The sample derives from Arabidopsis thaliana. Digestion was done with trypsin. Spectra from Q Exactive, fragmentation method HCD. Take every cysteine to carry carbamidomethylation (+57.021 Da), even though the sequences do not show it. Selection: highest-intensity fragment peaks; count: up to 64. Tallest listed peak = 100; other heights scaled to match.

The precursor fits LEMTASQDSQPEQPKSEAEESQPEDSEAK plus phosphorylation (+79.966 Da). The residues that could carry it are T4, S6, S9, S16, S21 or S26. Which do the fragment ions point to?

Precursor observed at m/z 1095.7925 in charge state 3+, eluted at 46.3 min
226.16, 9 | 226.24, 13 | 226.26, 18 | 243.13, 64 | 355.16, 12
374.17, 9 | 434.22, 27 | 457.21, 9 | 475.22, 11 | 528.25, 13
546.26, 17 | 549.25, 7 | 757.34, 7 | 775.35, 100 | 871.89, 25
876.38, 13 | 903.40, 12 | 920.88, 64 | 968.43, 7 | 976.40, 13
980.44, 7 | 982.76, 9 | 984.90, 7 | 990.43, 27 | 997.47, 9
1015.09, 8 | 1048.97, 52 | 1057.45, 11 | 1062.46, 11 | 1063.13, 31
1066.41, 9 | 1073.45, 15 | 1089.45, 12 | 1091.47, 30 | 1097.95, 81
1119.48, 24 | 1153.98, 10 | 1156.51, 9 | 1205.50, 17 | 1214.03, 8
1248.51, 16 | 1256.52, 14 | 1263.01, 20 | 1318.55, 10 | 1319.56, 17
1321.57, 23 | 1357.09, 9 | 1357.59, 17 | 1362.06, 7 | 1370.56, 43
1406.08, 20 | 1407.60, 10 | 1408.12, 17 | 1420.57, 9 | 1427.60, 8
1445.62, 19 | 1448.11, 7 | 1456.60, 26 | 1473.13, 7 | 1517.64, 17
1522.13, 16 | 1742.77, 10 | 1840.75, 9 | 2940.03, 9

The assignment to S16 agrees with y9 at 990.43, y10 at 1119.48 and y12 at 1319.56, while the assignment to S21 does not. There is a fit between y16^2+ at 920.88, b10 at 1091.47 and y19^2+ at 1097.95 and S16, and none between y16^2+ at 920.88, b10 at 1091.47 and y19^2+ at 1097.95 and S9. y16^2+ at 920.88, b10 at 1091.47 and y19^2+ at 1097.95 will fit S16 but will not fit S6. The modification is placed on S16, which gives LEMTASQDSQPEQPKS[+79.9663]EAEESQPEDSEAK.

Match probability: 99%
Labelled peaks:
  434.22 y4
  549.25 y5
  775.35 y7
  903.40 y8
  990.43 y9
  1119.48 y10
  1248.51 y11
  1319.56 y12
  1840.75 y16
  920.88 y16^2+
  984.90 y17^2+
  1097.95 y19^2+
  1205.50 y21^2+
  1263.01 y22^2+
  1370.56 y24^2+
  1406.08 y25^2+
  1456.60 y26^2+
  1522.13 y27^2+
  1015.09 y27^3+
  243.13 b2
  374.17 b3
  475.22 b4
  546.26 b5
  876.38 b8
  1091.47 b10
  1445.62 b13
  757.34 y7-H2O
  1517.64 y14-H3PO4
  1742.77 y16-H3PO4
  871.89 y16-H3PO4^2+
  976.40 y17-NH3^2+
  1048.97 y19-H3PO4^2+
  1089.45 y19-NH3^2+
  1156.51 y21-H3PO4^2+
  1214.03 y22-H3PO4^2+
  1321.57 y24-H3PO4^2+
  1357.09 y25-H3PO4^2+
  1407.60 y26-H3PO4^2+
  1473.13 y27-H3PO4^2+
  457.21 b4-H2O
  528.25 b5-H2O
  1073.45 b10-H2O
  1427.60 b13-H2O
  1063.13 precursor-H3PO4^3+
  226.16 internal PK
  355.16 internal QPE
  1357.59 y25-H3PO4^2+ M+1